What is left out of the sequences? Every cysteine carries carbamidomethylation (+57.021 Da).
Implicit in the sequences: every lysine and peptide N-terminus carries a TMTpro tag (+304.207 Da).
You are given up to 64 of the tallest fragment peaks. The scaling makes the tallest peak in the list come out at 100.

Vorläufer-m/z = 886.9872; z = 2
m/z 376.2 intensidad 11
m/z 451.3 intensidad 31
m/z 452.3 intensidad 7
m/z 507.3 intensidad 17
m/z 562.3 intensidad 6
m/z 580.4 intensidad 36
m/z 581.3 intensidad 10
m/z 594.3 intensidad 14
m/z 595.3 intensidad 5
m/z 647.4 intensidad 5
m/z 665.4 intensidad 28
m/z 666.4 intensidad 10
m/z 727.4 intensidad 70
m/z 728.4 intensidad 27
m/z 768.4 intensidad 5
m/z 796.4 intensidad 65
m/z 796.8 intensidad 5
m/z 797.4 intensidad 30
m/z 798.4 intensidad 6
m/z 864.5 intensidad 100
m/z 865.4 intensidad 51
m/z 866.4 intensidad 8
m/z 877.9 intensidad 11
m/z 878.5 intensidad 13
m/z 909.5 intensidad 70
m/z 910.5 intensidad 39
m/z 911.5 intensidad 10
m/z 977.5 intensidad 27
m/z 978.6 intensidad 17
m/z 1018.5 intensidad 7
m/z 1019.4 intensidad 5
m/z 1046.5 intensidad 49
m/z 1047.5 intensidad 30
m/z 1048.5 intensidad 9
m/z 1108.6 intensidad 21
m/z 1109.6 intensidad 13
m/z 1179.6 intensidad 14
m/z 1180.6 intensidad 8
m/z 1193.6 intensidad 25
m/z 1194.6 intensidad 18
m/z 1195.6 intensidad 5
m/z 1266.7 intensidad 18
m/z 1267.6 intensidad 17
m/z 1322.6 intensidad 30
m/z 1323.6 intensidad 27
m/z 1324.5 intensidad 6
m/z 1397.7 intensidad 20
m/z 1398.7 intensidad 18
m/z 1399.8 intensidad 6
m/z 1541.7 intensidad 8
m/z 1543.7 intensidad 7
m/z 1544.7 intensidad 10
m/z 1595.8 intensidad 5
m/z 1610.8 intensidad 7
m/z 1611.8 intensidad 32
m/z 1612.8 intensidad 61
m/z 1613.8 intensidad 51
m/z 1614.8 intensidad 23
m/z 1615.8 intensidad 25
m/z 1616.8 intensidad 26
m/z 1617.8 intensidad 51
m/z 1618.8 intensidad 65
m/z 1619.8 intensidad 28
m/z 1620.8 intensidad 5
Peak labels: 376.2 = b1, 451.3 = y1, 452.3 = y1 isotope, 507.3 = b2, 562.3 = y2-H2O, 580.4 = y2, 581.3 = y2 isotope, 594.3 = b3, 595.3 = b3 isotope, 647.4 = b4-H2O, 665.4 = b4, 666.4 = b4 isotope, 727.4 = y3, 728.4 = y3 isotope, 768.4 = a5, 796.4 = b5, 864.5 = y4, 865.4 = y4 isotope, 877.9 = parent-H2O++, 909.5 = b6, 910.5 = b6 isotope, 977.5 = y5, 978.6 = y5 isotope, 1018.5 = a7, 1046.5 = b7, 1047.5 = b7 isotope, 1108.6 = y6, 1109.6 = y6 isotope, 1179.6 = y7, 1180.6 = y7 isotope, 1193.6 = b8, 1194.6 = b8 isotope, 1266.7 = y8, 1267.6 = y8 isotope, 1322.6 = b9, 1323.6 = b9 isotope, 1397.7 = y9, 1398.7 = y9 isotope
What it could be:
1. AMSAMIHFEK: 99%
PTMs: only the fixed ones
Cleavages seen: 9 of 9
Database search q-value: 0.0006
Precursor neutral mass: 1771.960 Da

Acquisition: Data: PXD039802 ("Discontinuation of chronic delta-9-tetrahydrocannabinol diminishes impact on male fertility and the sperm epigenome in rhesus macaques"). Species of origin: Macaca mulatta. The sample: run type: fraction series; material: seminal fluid; mixed conditions: pre-THC, moderate THC, heavy THC and post-discontinuation samples plus pooled reference. The peptides come from proteins digested with trypsin. The peptides were measured on Orbitrap Fusion. Expect fragment mass errors of up to 0.5 m/z.